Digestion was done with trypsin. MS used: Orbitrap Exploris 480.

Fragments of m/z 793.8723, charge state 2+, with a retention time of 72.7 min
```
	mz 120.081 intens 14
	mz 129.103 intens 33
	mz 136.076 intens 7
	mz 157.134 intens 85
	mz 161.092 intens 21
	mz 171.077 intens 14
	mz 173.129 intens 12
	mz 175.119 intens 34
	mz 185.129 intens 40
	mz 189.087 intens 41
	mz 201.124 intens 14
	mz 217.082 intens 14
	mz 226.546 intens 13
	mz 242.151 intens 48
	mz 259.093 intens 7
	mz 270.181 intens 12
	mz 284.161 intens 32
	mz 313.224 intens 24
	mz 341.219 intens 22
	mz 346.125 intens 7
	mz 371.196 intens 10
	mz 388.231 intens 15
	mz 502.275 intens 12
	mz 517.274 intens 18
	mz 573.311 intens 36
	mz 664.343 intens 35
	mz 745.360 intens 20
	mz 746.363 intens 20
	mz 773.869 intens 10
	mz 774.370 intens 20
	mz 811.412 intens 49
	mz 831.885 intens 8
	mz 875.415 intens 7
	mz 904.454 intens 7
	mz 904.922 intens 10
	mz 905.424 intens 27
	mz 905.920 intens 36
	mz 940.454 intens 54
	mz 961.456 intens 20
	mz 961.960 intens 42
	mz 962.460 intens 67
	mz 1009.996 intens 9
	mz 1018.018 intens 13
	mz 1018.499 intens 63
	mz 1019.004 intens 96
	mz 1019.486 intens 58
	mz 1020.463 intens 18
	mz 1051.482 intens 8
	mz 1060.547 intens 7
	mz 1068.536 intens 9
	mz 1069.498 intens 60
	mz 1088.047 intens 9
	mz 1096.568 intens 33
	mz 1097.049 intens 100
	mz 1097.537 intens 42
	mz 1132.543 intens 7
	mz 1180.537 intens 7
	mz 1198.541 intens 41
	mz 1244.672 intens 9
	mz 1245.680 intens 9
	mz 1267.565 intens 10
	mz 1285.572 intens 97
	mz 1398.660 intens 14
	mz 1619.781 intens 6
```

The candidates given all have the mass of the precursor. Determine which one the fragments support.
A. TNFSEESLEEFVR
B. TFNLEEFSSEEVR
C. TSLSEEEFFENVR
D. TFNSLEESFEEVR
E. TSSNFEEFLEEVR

Candidate C: TSLSEEEFFENVR. Counting the matched b and y ions gives 1 for A, 1 for B, 11 for C, 1 for D and 3 for E.

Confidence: 0.99
Annotation: 120.08 [imm. F]; 161.09 [a2]; 171.08 [b2-H2O]; 175.12 [y1]; 189.09 [b2]; 284.16 [b3-H2O]; 346.13 [internal SEE]; 371.20 [b4-H2O]; 388.23 [y3]; 517.27 [y4]; 664.34 [y5]; 811.41 [y6]; 940.45 [y7]; 1051.48 [y8-H2O]; 1069.50 [y8]; 1180.54 [y9-H2O]; 1198.54 [y9]; 1267.57 [y10-H2O]; 1285.57 [y10]; 1398.66 [y11]